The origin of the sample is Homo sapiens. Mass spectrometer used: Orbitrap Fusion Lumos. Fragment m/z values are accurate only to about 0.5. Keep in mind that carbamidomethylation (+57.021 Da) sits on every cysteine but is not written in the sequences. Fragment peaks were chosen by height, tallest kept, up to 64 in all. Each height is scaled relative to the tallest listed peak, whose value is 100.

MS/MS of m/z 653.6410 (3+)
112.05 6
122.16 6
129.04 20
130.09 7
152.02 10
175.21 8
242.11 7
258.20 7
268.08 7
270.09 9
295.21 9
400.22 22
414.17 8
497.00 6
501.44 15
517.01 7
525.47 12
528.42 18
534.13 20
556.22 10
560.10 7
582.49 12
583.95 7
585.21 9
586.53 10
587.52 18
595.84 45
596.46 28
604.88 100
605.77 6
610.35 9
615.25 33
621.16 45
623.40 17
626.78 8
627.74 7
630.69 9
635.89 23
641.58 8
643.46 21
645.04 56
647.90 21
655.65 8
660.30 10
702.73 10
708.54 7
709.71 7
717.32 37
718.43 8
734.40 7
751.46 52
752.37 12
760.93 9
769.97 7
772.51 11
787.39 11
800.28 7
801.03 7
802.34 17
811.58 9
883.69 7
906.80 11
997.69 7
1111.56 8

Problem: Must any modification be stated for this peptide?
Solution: Yes, it is modified: phosphorylation on T3.

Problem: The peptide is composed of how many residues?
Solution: Its length is 17 residues.

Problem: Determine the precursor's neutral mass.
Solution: 1957.901 Da, the result of (m/z minus 1.00728) times 3.

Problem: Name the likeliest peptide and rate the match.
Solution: {"RGT[Phospho]LDQPPNQEDKPGAR": "99%"}

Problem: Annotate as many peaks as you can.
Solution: [(175.21, "y1 +R"), (400.22, "y4 +PGA"), (528.42, "y5 +K"), (643.46, "y6 +D"), (772.51, "y7 +E"), (1111.56, "y10 +PNQ"), (556.22, "y10 2+"), (604.88, "y11 2+ +P"), (623.40, "b5"), (751.46, "b6 +Q"), (734.40, "b6-NH3"), (595.84, "b16 3+ or y11-H2O 2+"), (621.16, "precursor-H3PO4 3+"), (647.90, "precursor-H2O 3+"), (752.37, "b6 iso1")]

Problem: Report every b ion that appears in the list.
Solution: b5 and b6.